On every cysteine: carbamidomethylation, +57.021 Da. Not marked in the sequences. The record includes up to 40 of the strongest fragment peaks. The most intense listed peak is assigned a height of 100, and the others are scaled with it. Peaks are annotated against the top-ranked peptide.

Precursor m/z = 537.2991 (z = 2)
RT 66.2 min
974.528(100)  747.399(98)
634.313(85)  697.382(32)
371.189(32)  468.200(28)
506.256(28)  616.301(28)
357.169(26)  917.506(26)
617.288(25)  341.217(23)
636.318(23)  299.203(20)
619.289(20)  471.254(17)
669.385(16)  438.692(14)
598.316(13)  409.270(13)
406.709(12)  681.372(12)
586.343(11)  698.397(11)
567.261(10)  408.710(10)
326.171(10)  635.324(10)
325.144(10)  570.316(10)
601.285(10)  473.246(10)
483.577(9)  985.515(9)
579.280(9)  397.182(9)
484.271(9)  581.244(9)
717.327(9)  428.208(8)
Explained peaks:
| m/z | ion |
|---|---|
| 506.26 | y(4) |
| 634.31 | y(5) |
| 747.40 | y(6) |
| 917.51 | y(8) |
| 974.53 | y(9) |
| 697.38 | b(7) |
| 616.30 | y(5)-H2O |
| 617.29 | y(5)-NH3 |
| 669.39 | a(7) |
| 341.22 | GGLL internal |
| 371.19 | LQE internal |
| 484.27 | LLQE internal |
Sequences that fit: {"VGGLLQEVMK": "very high, 99%"}
Monoisotopic mass: 1072.5951 Da
Precursor error: -10.6 ppm
Explained intensity: 58%
Order not fixed by the main ion series: G3-L4, V8-K10

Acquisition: Sample details: organism: Macaca fascicularis; material: sperm. Proteolysis: trypsin. Note that the instrument was timsTOF Pro.